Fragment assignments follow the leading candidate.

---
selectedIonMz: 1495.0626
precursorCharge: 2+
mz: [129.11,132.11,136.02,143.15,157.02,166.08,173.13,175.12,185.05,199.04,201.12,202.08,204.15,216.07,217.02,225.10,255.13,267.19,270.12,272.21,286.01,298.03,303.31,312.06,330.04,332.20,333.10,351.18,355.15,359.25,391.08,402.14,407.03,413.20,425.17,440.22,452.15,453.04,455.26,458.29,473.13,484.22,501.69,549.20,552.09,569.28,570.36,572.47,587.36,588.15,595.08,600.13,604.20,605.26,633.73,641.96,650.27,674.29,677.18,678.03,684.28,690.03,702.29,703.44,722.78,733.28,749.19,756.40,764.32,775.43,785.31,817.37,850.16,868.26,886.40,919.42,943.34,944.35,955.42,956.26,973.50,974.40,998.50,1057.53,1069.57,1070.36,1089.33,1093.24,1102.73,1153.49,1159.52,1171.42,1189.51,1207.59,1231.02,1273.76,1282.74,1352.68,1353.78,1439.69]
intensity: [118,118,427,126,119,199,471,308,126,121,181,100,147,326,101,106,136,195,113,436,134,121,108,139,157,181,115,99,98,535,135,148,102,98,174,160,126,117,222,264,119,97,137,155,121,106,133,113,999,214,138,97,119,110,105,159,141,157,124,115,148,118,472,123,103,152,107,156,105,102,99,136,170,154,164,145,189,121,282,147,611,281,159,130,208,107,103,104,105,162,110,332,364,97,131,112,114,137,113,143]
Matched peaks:
y1 +R: 175.12
y2 +P: 272.21
y3 +S: 359.25
y4 +V: 458.29
y5 +E: 587.36
y6 +D: 702.29
y7 +D: 817.37
b2 +SI: 201.12
b8: 886.40
y2-NH3: 255.13
y5-NH3: 570.36
y11-H3PO4: 1189.51
y12-H3PO4: 1352.68
y13-H3PO4: 1439.69
b3-H3PO4: 270.12
b8-H2O: 868.26
b9-H2O: 955.42
a2: 173.13
y9-H3PO4 or b9: 973.50
Imm-Y: 136.02
y6 M+1: 703.44
y12-H3PO4 M+1: 1353.78
Possible peptides:
1. SIS[+79.9663]QSSTDSYSSAASYTDS[+79.9663]SDDEVSPR [very weak]
2. SISQSSTDSYS[+79.9663]SAASYTDSS[+79.9663]DDEVSPR [very weak]
3. SIS[+79.9663]QSSTDSYSSAASYT[+79.9663]DSSDDEVSPR [very weak]
4. SIS[+79.9663]QSSTDSYSSAAS[+79.9663]YTDSSDDEVSPR [very weak]
Same sequence; the site is what is uncertain.

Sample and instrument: The sample analysed here came from Mus musculus. Acquisition instrument: Orbitrap Fusion Lumos. Fragment m/z values are accurate only to about 0.5.